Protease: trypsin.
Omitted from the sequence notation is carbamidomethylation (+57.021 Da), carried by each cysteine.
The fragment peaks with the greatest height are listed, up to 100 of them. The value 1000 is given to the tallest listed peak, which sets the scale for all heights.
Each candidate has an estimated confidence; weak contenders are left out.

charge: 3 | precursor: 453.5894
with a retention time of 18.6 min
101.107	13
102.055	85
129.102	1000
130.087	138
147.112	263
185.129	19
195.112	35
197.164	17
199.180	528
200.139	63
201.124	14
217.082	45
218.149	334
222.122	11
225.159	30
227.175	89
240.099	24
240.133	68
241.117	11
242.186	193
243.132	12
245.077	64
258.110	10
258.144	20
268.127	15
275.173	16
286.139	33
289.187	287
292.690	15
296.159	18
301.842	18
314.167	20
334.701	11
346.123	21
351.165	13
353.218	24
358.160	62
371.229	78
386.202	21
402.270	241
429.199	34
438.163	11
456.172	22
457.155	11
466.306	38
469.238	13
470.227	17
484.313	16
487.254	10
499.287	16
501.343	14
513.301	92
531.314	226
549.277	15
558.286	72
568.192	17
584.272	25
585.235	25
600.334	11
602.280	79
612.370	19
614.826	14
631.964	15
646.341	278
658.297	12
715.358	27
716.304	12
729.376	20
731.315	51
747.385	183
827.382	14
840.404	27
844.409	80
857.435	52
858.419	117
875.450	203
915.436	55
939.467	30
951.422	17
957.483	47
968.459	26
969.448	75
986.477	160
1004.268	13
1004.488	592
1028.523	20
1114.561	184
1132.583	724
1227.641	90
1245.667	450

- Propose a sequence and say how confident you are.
  LLKEQTDELAAK
Chance of being right: 99%

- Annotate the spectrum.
  129.102 [y1-H2O]; 1132.583 [y10]; 1004.488 [y9]; 199.180 [a2]; 1245.667 [y11]; 218.149 [y2]; 289.187 [y3]; 646.341 [y6]; 147.112 [y1]; 402.270 [y4]; 531.314 [y5]; 875.450 [y8]; 242.186 [int(LK)]; 747.385 [y7]; 986.477 [y9-H2O]; 130.087 [y1-NH3]; 858.419 [y8-NH3]; 513.301 [y5-H2O]; 227.175 [b2]; 102.055 [E immonium]; 371.229 [int(LKE)]; 558.286 [y10-NH3^2]; 240.133 [int(KE-H2O)]; 245.077 [int(DE)]; 200.139 [y2-H2O]; 358.160 [int(DEL)]; 857.435 [y8-H2O]; 957.483 [b8]; 217.082 [int(TD)]; 466.306 [b4-H2O]; 429.199 [int(DELA)]; 353.218 [int(LKE-H2O)]; 240.099 [int(EQ-H2O)]; 386.202 [int(KEQ)]; 346.123 [int(TDE)]; 729.376 [y7-H2O]; 258.144 [int(KE)]; 185.129 [int(LA)]; 612.370 [b5]; 484.313 [b4]; 499.287 [int(LKEQ)]; 614.826 [y11-NH3^2]; 201.124 [y2-NH3]; 101.107 [K immonium]; 243.132 [int(EL)]; 487.254 [int(KEQT)]; 258.110 [int(EQ)]

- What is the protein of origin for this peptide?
  Malate synthase (SMACR_05223, A0A8S8ZTF3), residues 484 to 495.